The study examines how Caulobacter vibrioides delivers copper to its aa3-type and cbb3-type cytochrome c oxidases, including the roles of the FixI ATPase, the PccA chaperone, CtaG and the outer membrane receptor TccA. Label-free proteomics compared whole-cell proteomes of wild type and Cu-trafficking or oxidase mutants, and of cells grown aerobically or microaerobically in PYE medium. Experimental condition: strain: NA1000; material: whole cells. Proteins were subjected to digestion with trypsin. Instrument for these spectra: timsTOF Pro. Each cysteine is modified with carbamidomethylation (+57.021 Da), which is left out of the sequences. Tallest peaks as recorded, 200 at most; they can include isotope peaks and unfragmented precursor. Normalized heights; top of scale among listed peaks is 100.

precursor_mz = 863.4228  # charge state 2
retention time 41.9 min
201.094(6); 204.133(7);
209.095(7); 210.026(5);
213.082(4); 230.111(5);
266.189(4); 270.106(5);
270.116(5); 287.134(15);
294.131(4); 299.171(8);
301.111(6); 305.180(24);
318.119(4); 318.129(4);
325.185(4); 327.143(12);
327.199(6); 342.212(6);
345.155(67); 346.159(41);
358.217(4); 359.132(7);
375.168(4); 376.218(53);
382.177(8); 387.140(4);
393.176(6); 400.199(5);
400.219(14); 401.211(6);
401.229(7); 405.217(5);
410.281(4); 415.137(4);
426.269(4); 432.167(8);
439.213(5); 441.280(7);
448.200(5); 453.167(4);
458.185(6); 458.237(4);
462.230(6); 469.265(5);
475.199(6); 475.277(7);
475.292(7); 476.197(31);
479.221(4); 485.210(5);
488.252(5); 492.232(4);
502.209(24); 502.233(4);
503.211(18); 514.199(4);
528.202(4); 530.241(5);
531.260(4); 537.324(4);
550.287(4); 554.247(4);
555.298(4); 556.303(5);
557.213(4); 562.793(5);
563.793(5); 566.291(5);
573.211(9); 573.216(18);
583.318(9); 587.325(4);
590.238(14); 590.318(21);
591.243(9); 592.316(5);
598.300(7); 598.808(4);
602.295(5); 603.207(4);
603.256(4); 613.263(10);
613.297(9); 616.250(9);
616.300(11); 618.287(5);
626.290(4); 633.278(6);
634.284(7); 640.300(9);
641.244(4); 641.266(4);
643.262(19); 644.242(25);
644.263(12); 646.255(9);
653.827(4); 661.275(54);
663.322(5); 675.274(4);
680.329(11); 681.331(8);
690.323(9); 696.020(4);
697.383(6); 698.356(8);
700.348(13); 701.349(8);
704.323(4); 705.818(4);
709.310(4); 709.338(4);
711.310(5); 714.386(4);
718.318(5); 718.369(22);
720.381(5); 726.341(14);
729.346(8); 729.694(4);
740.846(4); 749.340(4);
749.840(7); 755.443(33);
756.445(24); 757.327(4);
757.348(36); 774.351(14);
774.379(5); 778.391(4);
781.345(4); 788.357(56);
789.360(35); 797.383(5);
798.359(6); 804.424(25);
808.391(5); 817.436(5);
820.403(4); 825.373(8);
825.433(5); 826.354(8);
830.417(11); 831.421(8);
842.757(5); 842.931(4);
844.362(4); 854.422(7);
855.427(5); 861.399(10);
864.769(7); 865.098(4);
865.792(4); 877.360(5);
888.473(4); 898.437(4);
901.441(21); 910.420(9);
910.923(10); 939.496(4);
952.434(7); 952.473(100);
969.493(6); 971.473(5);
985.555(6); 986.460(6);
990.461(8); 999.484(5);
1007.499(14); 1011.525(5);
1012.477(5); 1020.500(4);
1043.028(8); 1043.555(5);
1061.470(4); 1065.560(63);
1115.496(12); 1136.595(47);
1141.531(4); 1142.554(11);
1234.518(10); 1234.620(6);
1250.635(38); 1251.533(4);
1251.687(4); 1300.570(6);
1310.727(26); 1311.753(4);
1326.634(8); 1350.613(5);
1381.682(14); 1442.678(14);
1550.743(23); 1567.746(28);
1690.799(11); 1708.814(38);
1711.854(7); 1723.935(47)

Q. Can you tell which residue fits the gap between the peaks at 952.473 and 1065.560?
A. The distance between the peaks is 113.087, which fits the residue mass of leucine or isoleucine (L/I), 113.084.

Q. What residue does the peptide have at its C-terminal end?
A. Lysine (K).

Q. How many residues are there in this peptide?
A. Its length is 16 residues.

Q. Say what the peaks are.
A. 204.13 y2; 305.18 y3; 376.22 y4; 475.29 y5; 590.32 y6; 718.37 y7; 952.47 y9; 1065.56 y10; 1136.60 y11; 1250.64 y12; 1381.68 y13; 1567.75 y14; 345.16 b3; 476.20 b4; 590.24 b5; 661.28 b6; 774.35 b7; 861.40 b8; 1251.53 b11; 1350.61 b12; 700.35 y7-H2O; 1550.74 y14-NH3; 327.14 b3-H2O; 458.19 b4-H2O; 573.21 b5-NH3; 643.26 b6-H2O; 644.24 b6-NH3; 757.35 b7-NH3; 844.36 b8-NH3; 990.46 b9-H2O; 1234.52 b11-NH3; 448.20 a4; 633.28 a6; 854.42 parent-H2O^2; 230.11 int. ATG; 299.17 int. NAL; 318.13 int. WM; 432.17 int. WMN; 591.24 b5 isotope; 644.26 b6-H2O isotope; 701.35 y7-H2O isotope

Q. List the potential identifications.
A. {"SAWMNALSFQDVATGK": "99%"}

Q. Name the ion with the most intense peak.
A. The ion y9 accounts for m/z 952.473: the last 9 residues (SFQDVATGK), charge 1+.

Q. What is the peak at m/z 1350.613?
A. Peak at m/z 1350.613, assigned b12: the first 12 residues (SAWMNALSFQDV), charge 1+.

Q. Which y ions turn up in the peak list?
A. y2, y3, y4, y5, y6, y7, y9, y10, y11, y12, y13 and y14.

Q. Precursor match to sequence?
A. That is an error of +6.9 ppm, since the calculated m/z is 863.4169.